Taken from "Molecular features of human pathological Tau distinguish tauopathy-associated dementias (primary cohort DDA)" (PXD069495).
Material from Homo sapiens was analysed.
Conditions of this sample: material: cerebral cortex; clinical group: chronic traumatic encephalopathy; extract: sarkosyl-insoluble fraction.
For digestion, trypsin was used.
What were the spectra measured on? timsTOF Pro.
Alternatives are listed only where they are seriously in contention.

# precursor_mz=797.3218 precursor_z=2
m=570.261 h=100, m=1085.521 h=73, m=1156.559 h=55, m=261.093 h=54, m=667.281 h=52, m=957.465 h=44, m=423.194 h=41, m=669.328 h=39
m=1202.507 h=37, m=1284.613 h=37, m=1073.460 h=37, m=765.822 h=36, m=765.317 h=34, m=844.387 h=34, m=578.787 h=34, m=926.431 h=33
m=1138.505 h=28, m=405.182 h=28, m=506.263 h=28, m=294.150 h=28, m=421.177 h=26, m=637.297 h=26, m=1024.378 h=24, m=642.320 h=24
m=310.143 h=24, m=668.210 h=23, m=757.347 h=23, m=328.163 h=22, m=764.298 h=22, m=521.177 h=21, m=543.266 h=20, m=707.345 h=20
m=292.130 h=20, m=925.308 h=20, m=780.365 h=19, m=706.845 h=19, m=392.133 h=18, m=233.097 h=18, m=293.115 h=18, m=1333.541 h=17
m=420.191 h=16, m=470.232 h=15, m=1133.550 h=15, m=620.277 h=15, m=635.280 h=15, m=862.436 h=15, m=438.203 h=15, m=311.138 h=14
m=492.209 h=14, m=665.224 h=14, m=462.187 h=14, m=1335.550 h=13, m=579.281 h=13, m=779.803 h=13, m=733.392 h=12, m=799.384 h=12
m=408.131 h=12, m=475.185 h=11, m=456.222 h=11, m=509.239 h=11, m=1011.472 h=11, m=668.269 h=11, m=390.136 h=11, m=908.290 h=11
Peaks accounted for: 294.150 y(2) +M(ox)K, 423.194 y(3) +E, 570.261 y(4) +F, 669.328 y(5) +V, 926.431 y(7) +EQ, 1073.460 y(8) +M(ox), 1202.507 y(9) +E, 1333.541 y(10) +M, 667.281 y(10)^2, 261.093 b(2) +ME, 392.133 b(3) +M, 521.177 b(4) +E, 668.210 b(5) +M(ox), 925.308 b(7) +EQ, 1024.378 b(8) +V, 405.182 y(3)-H2O, 506.263 y(4)-CH4SO, 733.392 y(6)-CH4SO, 780.365 y(6)-NH3, 862.436 y(7)-CH4SO, 1138.505 y(9)-CH4SO, 635.280 y(10)-CH4SO^2, 908.290 b(7)-NH3, 233.097 a(2), 765.317 p-CH4SO^2, 390.136 internal EME, 765.822 p-CH4SO^2+i
Proposed peptides:
* MEMEM(ox)EQVFEM(ox)K (confidence 0.99)
Modifications: oxidation on M5 and oxidation on M11 | Elemental formula: C65H104N14O24S4 | Mass error: +3.7 ppm | Intensity explained: 50% | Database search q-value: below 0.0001 | Protein: Septin-7 (SEPTIN7, Q16181) | Organism: Homo sapiens | Order not shown by the fragments: M1-E2, E6-Q7, M11-K12